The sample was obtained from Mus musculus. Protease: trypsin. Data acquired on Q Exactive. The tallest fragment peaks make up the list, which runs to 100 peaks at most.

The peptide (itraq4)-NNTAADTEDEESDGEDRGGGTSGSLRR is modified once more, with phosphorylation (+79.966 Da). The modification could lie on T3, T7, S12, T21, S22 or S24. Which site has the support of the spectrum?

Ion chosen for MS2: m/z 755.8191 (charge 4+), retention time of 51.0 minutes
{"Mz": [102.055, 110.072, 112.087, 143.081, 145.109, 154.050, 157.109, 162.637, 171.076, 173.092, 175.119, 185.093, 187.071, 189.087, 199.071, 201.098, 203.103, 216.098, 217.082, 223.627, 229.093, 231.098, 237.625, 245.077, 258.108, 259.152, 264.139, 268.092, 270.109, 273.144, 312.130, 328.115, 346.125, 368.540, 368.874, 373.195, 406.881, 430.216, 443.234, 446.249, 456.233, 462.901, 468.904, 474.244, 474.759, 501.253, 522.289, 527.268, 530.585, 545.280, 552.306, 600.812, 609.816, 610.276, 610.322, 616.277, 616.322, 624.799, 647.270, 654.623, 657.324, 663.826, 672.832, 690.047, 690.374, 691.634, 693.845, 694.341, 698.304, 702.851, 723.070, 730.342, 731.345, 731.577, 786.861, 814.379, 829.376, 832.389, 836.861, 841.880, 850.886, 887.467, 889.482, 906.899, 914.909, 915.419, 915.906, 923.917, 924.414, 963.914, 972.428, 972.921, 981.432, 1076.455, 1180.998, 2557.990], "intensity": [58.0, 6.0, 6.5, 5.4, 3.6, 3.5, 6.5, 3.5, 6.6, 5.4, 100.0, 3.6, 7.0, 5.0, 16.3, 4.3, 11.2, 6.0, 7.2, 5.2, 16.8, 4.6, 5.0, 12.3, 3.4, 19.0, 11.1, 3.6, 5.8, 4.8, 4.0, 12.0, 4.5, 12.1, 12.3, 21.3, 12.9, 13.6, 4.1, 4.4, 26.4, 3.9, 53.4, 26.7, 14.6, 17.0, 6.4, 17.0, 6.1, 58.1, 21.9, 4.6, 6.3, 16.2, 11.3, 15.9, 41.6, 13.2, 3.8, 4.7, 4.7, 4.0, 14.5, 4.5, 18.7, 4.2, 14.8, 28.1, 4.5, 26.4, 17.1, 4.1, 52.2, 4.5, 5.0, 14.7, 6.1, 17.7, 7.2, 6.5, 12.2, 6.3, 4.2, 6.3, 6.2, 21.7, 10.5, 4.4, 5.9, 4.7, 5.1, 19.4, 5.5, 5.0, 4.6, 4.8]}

Agreement with b7 at 832.389 and b9 at 1076.455 is found for S12 but not for T7. b4 at 545.280, b5 at 616.322 and b6 at 731.345 will fit S12 but will not fit T3. Looking at y14³⁺ at 468.904, y11²⁺ at 552.306 and y14²⁺ at 702.851, the match is with S12, not with T21. It is on S12, making the peptide (itraq4)-NNTAADTEDEES(ph)DGEDRGGGTSGSLRR.

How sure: fairly confident, 90%
Close rivals: (itraq4)-NNTAADTEDEESDGEDRGGGTSGS(ph)LRR - doubtful, 5%
Annotation (top candidate): 102.055 E immonium, 112.087 R-NH3 immonium, 143.081 int. AA, 145.109 intact tag, 157.109 y1-H2O, 171.076 int. TS-H2O, 173.092 int. TA, 175.119 y1, 187.071 int. AD, 189.087 int. TS, 199.071 int. DT-H2O, 203.103 int. TE-CO, 216.098 int. NT, 217.082 int. DT, 231.098 int. TE, 245.077 int. ED, 258.108 int. AAD, 259.152 b1, 328.115 int. DTE-H2O, 346.125 int. DTE, 368.540 y11³⁺, 368.874 y11³⁺+i, 373.195 b2, 406.881 y12³⁺, 446.249 a3, 456.233 b3-H2O, 468.904 y14³⁺, 474.244 b3, 527.268 b4-H2O, 545.280 b4, 552.306 y11²⁺, 600.812 y12-H2O²⁺, 609.816 y12²⁺, 616.322 b5, 693.845 y14-H2O²⁺, 694.341 y14-NH3²⁺, 702.851 y14²⁺, 731.345 b6, 814.379 b7-H2O, 832.389 b7, 923.917 y18-H3PO4²⁺, 924.414 y18-H3PO4²⁺+i, 981.432 y19-H3PO4²⁺, 1076.455 b9